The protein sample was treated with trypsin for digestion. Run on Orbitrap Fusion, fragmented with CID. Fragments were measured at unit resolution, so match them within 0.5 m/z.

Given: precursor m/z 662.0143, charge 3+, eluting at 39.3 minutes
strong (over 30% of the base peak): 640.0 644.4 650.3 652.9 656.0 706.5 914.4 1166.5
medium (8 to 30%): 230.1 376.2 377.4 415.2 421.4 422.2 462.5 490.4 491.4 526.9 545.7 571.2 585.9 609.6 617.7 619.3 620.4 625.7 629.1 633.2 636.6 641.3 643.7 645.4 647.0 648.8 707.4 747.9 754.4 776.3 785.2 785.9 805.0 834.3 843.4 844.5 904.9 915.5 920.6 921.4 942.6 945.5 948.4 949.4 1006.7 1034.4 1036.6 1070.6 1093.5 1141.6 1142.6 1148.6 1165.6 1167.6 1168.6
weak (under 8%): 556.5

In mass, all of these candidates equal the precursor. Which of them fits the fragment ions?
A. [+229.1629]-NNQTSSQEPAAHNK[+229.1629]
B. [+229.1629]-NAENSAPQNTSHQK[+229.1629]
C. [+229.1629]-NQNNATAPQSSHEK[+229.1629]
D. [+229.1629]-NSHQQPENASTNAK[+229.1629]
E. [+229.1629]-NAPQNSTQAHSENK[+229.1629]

E = [+229.1629]-NAPQNSTQAHSENK[+229.1629].

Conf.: secure
Peak identities: [(376.2, "y1"), (415.2, "b2"), (422.2, "y5++"), (490.4, "y2"), (619.3, "y3"), (620.4, "y3 M+1"), (640.0, "b10++"), (656.0, "precursor-H2O+++"), (706.5, "y4"), (707.4, "y4 M+1"), (747.9, "b12++"), (754.4, "b5"), (805.0, "b13++"), (843.4, "y5"), (844.5, "y5 M+1"), (914.4, "y6"), (915.5, "y6 M+1"), (942.6, "b7"), (1070.6, "b8"), (1141.6, "b9"), (1142.6, "b9 M+1")]